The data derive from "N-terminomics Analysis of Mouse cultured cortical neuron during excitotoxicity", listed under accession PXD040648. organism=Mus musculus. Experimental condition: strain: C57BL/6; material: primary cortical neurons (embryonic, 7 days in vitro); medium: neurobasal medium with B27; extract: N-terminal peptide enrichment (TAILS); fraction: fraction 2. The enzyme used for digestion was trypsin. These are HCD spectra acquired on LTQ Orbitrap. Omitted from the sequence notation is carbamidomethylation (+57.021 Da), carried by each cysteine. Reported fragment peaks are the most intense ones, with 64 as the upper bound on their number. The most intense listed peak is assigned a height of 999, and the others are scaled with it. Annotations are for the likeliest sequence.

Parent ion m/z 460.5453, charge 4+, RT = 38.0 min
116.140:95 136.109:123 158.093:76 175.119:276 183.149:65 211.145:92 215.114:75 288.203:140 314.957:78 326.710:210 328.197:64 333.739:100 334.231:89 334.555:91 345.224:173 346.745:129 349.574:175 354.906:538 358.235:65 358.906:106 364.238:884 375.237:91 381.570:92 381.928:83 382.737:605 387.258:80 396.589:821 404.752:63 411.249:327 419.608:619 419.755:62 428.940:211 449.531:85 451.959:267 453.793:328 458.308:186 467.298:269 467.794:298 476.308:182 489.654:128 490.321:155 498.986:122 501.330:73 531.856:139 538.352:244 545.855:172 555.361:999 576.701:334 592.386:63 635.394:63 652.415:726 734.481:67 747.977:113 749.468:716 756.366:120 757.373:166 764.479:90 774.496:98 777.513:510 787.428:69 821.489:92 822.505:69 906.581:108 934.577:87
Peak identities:
  175.119 y(1)
  345.224 y(3)
  458.308 y(4)
  555.361 y(5)
  652.415 y(6)
  326.710 y(6)^2
  749.468 y(7)
  375.237 y(7)^2
  538.352 y(10)^2
  382.737 b(7)^2
  821.489 b(8)
  411.249 b(8)^2
  934.577 b(9)
  467.794 b(9)^2
  545.855 b(10)^2
  364.238 b(10)^3
  396.589 b(11)^3
  428.940 b(12)^3
  747.977 b(14)^2
  498.986 b(14)^3
  158.093 y(1)-NH3
  215.114 y(2)-NH3
  328.197 y(3)-NH3
  635.394 y(6)-NH3
  501.330 y(9)-NH3^2
  288.203 b(5)-NH3^2
  906.581 a(9)
  183.149 int(PI-CO)
  211.145 int(PI)
Sequence: [Dimethyl]-PPK[Dimethyl]K[Dimethyl]GGDGIK[Dimethyl]PPPIIGR [0.90]
Chemical formula: C87H151N23O20
Share of listed intensity explained: 59%
Cleavages seen: 9 of 16
Taxon: Mus musculus
Stretches of unproven order: P1-D7, I15-G16